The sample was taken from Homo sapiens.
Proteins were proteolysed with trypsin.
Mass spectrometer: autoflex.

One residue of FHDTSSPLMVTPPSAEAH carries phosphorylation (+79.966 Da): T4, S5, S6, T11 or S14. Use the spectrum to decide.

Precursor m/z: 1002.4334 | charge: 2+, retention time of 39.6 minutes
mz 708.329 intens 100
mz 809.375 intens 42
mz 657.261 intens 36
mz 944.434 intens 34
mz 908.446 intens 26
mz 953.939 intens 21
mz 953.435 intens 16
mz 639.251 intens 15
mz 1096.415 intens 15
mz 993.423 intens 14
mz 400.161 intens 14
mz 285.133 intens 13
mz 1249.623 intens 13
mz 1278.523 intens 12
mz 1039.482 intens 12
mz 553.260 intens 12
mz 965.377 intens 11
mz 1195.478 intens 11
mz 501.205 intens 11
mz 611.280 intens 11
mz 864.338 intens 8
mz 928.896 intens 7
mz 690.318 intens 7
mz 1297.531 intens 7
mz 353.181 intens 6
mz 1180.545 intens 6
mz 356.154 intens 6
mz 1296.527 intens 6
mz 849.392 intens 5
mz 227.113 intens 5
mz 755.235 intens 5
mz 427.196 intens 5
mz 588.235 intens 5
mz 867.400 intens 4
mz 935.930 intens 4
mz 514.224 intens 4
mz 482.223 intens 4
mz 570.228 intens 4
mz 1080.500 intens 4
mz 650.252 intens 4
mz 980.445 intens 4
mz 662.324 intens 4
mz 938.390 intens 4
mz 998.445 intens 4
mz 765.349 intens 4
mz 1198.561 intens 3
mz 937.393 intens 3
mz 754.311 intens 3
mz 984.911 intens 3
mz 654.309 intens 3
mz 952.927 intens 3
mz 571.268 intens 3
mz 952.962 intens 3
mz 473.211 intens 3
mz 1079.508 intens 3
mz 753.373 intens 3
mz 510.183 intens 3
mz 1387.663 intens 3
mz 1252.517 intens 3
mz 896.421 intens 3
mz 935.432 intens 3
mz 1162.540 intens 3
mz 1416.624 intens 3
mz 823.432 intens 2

Putting the modification on S6 matches b5 at 588.235 and y13 at 1416.624; putting it on S5 does not. For b4 at 501.205, b5 at 588.235 and y13 at 1416.624, S6 gives a match and placement on T4 gives none. y8 at 809.375, y9 at 908.446 and b9 at 1096.415 can be matched with the modification on S6, but not with it on T11. The modification lies on S6, hence FHDTSS[Phospho]PLMVTPPSAEAH.

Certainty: 0.99
Explained peaks:
227.113 y2
285.133 b2
353.181 internal-PPSA
356.154 y3
400.161 b3
427.196 y4
473.211 a4
482.223 internal-PPSAE
501.205 b4
514.224 y5
553.260 internal-PPSAEA
570.228 b5-18
588.235 b5
611.280 y6
657.261 b6-98
690.318 y7-18
708.329 y7
754.311 b7-98
755.235 b6
809.375 y8
867.400 b8-98
908.446 y9
928.896 y17^2
953.435 p-98^2
953.939 p-98^2 isotope
965.377 b8
993.423 p-18^2
998.445 b9-98
1039.482 y10
1096.415 b9
1195.478 b10
1198.561 b11-98
1249.623 y12
1278.523 b11-18
1296.527 b11
1297.531 b11 isotope
1416.624 y13